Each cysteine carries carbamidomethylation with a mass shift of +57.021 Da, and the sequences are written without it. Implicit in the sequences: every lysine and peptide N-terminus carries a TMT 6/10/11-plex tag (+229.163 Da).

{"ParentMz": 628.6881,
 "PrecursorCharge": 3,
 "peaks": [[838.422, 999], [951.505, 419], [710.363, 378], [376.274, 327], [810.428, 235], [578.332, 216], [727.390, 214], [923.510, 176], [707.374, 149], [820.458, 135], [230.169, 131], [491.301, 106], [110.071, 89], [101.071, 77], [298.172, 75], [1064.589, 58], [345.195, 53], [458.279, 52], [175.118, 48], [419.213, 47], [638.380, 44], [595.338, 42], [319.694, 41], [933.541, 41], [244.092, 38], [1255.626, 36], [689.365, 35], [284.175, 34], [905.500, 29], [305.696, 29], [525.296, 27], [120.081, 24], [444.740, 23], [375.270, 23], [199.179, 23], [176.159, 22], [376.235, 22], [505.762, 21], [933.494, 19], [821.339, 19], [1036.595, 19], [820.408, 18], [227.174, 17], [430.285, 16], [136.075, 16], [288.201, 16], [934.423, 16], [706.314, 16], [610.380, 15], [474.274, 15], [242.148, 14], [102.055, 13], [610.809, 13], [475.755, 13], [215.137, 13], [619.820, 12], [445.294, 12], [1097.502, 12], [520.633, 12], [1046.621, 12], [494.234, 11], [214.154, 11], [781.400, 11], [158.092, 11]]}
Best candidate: DLHDQLLLESN(deam)K
Certainty: confident
Alternatives: none
Calculated monoisotopic mass: 1883.0406 Da; Precursor mass error: +1.0 ppm; Matched intensity: 82%; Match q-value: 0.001
Peak identities:
376.274  y1
491.301  y2
578.332  y3
707.374  y4
820.458  y5
933.541  y6
1046.621  y7
345.195  b1
458.279  b2
595.338  b3
298.172  b3++
710.363  b4
838.422  b5
951.505  b6
1064.589  b7
474.274  y2-NH3
689.365  y4-H2O
820.408  b5-H2O
933.494  b6-H2O
430.285  a2
810.428  a5
923.510  a6
1036.595  a7
199.179  int(LL-CO)
214.154  int(QL-CO)
227.174  int(LL)
242.148  int(QL)
244.092  int(DQ)
494.234  int(LHDQ)
101.071  immonium Q
102.055  immonium E
110.071  immonium H
230.169  cleaved tag

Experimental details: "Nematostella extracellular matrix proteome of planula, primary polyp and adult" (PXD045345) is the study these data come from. The sample was obtained from Nematostella vectensis. The sample: material: decellularized mesoglea (extracellular matrix). Cleavage enzyme: trypsin. The spectra were recorded on Q Exactive.